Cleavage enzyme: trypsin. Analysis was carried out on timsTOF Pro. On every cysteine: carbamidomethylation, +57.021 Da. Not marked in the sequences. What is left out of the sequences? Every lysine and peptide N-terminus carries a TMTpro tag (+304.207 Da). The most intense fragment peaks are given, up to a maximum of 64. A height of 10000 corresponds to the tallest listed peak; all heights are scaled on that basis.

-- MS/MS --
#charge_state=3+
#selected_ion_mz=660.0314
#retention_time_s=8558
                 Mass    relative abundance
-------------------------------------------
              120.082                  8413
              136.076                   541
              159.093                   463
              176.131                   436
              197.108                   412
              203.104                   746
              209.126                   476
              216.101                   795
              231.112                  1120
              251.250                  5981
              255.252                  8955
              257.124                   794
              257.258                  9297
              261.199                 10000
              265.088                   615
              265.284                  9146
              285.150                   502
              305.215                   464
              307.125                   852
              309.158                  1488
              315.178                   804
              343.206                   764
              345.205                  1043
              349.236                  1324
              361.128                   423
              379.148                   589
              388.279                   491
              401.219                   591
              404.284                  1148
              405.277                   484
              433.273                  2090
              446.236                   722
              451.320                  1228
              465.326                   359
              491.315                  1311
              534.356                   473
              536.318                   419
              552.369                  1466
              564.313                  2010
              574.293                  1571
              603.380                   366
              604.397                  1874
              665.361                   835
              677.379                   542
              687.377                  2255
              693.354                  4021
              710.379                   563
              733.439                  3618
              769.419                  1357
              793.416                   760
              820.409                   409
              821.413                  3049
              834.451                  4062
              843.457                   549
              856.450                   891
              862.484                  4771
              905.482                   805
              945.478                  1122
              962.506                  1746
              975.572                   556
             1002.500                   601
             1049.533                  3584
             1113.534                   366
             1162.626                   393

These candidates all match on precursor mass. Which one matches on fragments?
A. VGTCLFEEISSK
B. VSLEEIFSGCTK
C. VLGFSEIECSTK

Candidate B. A count of matched b and y ions gives 2 for A, 10 for B and 3 for C.

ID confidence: 99%
Ion assignments: 451.32 = y(1) +K, 552.37 = y(2) +T, 769.42 = y(4) +GC, 856.45 = y(5) +S, 404.28 = b(1) +V, 491.32 = b(2) +S, 604.40 = b(3) +L, 733.44 = b(4) +E, 862.48 = b(5) +E, 975.57 = b(6) +I, 534.36 = y(2)-H2O, 120.08 = imm F, 305.22 = intact tag